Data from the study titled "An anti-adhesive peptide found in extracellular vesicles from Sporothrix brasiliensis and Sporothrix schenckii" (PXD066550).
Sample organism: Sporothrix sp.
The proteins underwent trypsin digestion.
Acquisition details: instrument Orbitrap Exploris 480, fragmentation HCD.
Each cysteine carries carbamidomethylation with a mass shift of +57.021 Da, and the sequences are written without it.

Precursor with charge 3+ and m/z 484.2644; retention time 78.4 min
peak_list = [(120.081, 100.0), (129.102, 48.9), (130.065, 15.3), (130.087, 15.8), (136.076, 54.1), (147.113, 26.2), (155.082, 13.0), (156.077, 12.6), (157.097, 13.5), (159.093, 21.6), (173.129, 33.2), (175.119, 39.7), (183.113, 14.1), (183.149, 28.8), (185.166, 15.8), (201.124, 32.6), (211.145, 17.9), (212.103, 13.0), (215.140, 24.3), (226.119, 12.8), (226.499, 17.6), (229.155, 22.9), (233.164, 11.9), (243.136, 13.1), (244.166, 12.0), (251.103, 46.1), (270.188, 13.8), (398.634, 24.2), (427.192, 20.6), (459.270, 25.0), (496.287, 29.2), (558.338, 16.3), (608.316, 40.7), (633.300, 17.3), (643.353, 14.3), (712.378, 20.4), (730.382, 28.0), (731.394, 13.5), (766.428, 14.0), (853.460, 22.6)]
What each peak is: y1 at 175.119, y5 at 608.316, b2 at 270.188, b4 at 496.287, b5 at 643.353, b6 at 730.382, b6-H2O at 712.378, imm F at 120.081
Proposed sequence: RLPEFSITQFGR [98%]
Formula: C66H103N19O18; Theoretical neutral mass: 1449.7728 Da; Explained intensity: 29%; Bonds covered: 6 of 11; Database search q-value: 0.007; From protein: RPA43 OB domain-containing protein (SEPCBS57363_005999, A0ABP0E2J6)